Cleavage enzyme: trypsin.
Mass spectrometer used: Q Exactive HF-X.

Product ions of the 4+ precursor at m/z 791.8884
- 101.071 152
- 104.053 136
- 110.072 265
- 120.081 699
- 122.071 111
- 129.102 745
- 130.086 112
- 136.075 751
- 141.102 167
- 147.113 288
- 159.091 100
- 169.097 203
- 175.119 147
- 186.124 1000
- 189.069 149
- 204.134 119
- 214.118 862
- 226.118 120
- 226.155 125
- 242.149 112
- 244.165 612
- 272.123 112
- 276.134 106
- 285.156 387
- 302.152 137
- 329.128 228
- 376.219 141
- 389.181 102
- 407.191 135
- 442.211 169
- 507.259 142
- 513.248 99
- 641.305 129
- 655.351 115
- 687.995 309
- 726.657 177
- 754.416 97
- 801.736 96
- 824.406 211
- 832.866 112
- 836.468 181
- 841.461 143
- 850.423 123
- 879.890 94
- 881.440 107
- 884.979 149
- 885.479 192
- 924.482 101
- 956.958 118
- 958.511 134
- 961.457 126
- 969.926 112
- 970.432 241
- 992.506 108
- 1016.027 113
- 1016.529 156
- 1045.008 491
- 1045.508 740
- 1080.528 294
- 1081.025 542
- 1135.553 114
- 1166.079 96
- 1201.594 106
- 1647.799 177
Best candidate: MGIQDAFADNADFSGLTKDN(+0.98)GLKVSNVAHK (likely)
Measured neutral mass: 3163.524 Da
Peak identities: 129.102 y1-18, 120.081 imm(F), 147.113 y1, 110.072 imm(H), 885.479 y17^2 M+1, 1016.529 y19^2 M+1, 101.071 imm(Q), 189.069 b2, 884.979 y17^2, 841.461 y16^2, 302.152 b3, 104.053 imm(M), 958.511 y18^2, 850.423 y24^3, 655.351 y6, 1016.027 y19^2, 130.086 y1-17, 1201.594 y23^2, 754.416 y7, 1166.079 y22^2